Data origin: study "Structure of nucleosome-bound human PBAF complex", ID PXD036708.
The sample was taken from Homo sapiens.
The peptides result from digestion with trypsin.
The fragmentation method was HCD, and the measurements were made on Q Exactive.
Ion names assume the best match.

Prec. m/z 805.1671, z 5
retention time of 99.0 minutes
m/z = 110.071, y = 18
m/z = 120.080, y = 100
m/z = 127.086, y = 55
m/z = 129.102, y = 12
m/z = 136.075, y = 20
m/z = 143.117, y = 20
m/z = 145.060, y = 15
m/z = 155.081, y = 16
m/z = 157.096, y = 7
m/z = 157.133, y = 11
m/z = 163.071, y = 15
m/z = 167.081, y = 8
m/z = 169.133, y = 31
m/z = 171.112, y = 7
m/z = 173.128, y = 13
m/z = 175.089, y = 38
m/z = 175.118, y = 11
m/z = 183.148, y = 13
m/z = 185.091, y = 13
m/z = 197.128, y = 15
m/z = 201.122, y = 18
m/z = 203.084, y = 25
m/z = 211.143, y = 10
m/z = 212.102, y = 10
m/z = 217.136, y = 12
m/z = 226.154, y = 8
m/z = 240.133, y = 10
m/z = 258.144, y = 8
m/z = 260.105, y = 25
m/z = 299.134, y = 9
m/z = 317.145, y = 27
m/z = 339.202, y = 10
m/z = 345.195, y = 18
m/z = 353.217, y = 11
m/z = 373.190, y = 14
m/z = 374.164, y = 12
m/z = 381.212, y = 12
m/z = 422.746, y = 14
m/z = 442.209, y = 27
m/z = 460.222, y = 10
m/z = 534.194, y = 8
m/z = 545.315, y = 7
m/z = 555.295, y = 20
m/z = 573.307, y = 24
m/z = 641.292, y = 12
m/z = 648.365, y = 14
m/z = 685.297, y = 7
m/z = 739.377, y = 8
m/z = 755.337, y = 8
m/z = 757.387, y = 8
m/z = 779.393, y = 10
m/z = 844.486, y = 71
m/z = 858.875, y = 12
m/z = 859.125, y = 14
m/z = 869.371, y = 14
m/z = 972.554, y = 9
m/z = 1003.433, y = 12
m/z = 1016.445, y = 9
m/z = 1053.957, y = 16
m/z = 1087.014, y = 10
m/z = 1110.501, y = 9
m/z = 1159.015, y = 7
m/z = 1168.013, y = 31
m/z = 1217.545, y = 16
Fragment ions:
y2	163.071
y4	317.145
y5	374.164
y6	534.194
y19++	1003.433
y20++	1053.957
y21++	1110.501
y22++	1168.013
y23++	1217.545
b2	203.084
b3	260.105
b4	373.190
b5	460.222
b6	573.307
b8	757.387
y2-H2O	145.060
y4-H2O	299.134
y22-H2O++	1159.015
b5-H2O	442.209
b6-H2O	555.295
b8-H2O	739.377
a2	175.089
a4	345.195
GP-CO internal	127.086
GI-CO internal	143.117
GP internal	155.081
PS-CO internal	157.096
PS-H2O internal	167.081
PV-CO internal	169.133
GI internal	171.112
IS-CO internal	173.128
IP-CO internal	183.148
PS internal	185.091
PV internal	197.128
IS internal	201.122
IP internal	211.143
GPG internal	212.102
PK internal	226.154
GIS-H2O internal	240.133
GIS internal	258.144
PSPV internal	381.212
PSPVME internal	641.292
PVMENN internal	685.297
imm(F)	120.080
Peptide candidates: {"AMGISIPSPVMENNFVDLTEDTEEPKKTDVAEC[Carbamidomethyl]GPGGS": "fairly high"}
Modified residues: carbamidomethylation on C33
Error: -7.1 ppm
Explained intensity: 73%
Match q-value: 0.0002
Source protein: Bromodomain-containing protein 7 (BRD7, Q9NPI1)
Taxon: Homo sapiens